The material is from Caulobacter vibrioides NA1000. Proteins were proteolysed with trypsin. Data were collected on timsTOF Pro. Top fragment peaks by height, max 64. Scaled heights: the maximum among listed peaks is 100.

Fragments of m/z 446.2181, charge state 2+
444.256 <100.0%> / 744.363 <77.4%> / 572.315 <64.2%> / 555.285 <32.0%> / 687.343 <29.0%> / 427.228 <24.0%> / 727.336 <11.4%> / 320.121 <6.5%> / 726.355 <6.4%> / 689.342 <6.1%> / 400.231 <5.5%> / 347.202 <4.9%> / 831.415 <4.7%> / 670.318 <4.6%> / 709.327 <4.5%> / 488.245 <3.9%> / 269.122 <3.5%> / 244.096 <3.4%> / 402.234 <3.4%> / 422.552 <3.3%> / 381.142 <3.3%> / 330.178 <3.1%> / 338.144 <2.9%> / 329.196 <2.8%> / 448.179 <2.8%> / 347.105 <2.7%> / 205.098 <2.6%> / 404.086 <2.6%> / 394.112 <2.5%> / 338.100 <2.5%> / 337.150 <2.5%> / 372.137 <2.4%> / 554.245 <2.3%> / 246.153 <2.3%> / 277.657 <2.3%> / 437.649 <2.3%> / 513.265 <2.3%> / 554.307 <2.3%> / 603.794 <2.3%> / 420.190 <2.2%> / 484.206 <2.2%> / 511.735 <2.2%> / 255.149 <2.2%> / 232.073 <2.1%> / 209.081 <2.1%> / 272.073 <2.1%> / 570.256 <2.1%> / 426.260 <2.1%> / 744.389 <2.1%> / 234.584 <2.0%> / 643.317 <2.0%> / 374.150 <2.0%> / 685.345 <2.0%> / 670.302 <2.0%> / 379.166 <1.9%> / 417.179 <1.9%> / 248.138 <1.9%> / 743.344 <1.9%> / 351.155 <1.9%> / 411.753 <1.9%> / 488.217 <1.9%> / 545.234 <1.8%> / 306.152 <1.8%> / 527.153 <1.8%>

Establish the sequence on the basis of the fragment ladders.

Neutral precursor mass: 890.422 Da, from m/z 446.2181 at charge 2+.

Start at 19.018 (water plus a proton) and follow the y series from the C-terminus:
y2 246.153: +227.135 = possibly A + R, or L/I + N, or Q + V
y3 347.202: +101.049 = T
y4 444.256: +97.054 = P
y5 572.315: +128.059 = Q
y6 687.343: +115.028 = D
y7 744.363: +57.020 = G
Subtracting the last y ion from MH+: 147.07 = F

Starting from a proton (1.007), the b series reads from the N-terminus:
b2 205.098: +204.091 = possibly F + G
b3 320.121: +115.023 = D
b4 448.179: +128.058 = Q
b5 545.234: +97.055 = P
Going from the last b ion to the whole peptide (MH+ minus water): 328.18 = a gap (residues unknown)

Reading, N- to C-terminus: FGDQPT(227.135 Da) (unresolved stretches are given as masses).

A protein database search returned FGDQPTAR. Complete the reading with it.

227.135 = AR (calculated 227.138)
Total: 890.425 Da calculated, 890.422 Da from the precursor.

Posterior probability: 99%
Peak labels:
m/z 444.256: y4
m/z 744.363: y7
m/z 572.315: y5
m/z 555.285: y5-NH3
m/z 687.343: y6
m/z 427.228: y4-NH3
m/z 727.336: y7-NH3
m/z 320.121: b3
m/z 726.355: y7-H2O
m/z 347.202: y3
m/z 670.318: y6-NH3
m/z 330.178: y3-NH3
m/z 329.196: y3-H2O
m/z 448.179: b4
m/z 205.098: b2
m/z 246.153: y2
m/z 277.657: y5-H2O^2
m/z 554.307: y5-H2O
m/z 420.190: a4
m/z 545.234: b5